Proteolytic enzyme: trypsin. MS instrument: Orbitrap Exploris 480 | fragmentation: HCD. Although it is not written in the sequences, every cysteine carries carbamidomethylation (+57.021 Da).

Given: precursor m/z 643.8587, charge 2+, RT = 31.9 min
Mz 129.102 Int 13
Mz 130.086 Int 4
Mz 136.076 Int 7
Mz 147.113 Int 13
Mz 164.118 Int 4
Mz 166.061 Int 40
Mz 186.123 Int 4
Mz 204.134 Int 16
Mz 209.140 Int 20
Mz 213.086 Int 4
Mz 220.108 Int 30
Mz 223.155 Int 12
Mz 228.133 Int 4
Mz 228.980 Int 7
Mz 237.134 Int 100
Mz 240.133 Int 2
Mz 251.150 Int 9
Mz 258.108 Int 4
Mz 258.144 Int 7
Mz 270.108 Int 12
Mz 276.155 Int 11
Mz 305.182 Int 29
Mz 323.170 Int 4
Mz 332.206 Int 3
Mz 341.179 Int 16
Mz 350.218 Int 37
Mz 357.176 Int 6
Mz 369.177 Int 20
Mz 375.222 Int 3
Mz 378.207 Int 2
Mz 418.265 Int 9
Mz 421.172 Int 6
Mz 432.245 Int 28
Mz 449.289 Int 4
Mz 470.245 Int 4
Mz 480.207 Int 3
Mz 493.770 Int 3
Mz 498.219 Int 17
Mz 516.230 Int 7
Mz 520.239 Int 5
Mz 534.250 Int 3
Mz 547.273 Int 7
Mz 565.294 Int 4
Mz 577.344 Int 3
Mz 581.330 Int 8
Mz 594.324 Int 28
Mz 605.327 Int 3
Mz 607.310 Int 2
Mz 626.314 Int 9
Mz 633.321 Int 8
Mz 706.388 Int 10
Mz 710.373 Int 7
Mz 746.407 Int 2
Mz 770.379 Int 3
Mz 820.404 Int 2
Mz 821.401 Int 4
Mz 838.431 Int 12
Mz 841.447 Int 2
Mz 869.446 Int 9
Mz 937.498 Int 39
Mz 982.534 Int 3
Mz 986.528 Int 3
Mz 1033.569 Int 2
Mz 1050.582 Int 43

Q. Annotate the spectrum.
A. 129.10 = y1-H2O; 130.09 = y1-NH3; 136.08 = Y immonium; 147.11 = y1; 186.12 = y2-H2O; 204.13 = y2; 209.14 = a2; 223.16 = internal HI-CO; 228.13 = internal VQ; 237.13 = b2; 251.15 = internal HI; 258.11 = internal QE; 305.18 = y3; 332.21 = b3-H2O; 350.22 = b3; 357.18 = internal VQE; 418.27 = y4; 421.17 = internal QEY; 449.29 = b4; 520.24 = internal VQEY; 577.34 = b5; 581.33 = y5; 594.32 = y10^2+; 706.39 = b6; 710.37 = y6; 821.40 = y7-NH3; 838.43 = y7; 869.45 = b7; 937.50 = y8; 982.53 = b8; 1050.58 = y9

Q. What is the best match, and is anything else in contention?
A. VHIVQEYITGK, 0.99

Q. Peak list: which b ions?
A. b2, b3, b4, b5, b6, b7 and b8.

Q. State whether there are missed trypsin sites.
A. Zero missed sites.